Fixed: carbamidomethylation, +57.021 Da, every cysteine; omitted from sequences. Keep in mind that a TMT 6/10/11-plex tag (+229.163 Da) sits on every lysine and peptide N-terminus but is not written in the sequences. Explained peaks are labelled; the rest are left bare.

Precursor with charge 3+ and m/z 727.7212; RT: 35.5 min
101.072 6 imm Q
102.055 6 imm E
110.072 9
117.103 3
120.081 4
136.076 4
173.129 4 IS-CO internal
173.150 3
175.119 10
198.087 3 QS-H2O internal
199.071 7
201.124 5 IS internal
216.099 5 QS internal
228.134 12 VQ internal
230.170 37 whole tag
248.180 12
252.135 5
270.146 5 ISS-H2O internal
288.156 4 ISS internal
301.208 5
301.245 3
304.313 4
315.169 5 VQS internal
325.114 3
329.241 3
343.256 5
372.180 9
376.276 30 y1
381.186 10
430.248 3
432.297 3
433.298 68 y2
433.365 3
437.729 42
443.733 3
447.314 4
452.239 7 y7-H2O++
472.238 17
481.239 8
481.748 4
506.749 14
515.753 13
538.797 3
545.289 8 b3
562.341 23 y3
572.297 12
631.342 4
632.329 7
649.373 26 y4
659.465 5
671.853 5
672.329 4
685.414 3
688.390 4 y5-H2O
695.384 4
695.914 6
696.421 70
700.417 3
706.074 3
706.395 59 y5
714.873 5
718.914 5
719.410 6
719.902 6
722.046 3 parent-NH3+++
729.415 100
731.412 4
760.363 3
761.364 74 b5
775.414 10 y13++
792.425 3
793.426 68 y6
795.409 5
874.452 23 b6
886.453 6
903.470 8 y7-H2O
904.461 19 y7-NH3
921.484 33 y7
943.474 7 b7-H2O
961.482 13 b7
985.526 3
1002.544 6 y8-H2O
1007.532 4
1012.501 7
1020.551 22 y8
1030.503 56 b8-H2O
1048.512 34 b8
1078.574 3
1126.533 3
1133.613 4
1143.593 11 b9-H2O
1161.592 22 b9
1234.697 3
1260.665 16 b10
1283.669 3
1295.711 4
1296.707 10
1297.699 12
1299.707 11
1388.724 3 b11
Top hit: NSNSEISSIVQSGSEGK
Reliability: 0.99
Modifications: only the fixed ones | Monoisotopic mass: 2180.1327 Da | Share of listed intensity explained: 57% | Observed mass: 2180.142 Da | Order not shown by the fragments: N1-N3

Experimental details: The analysed material came from Rattus norvegicus. Recorded for this sample: material: adenohypophysis; multiplexed conditions: negative control and GnRH (gonadorelin) treated. Digest: trypsin. Fragmentation by HCD; spectra measured on Q Exactive HF.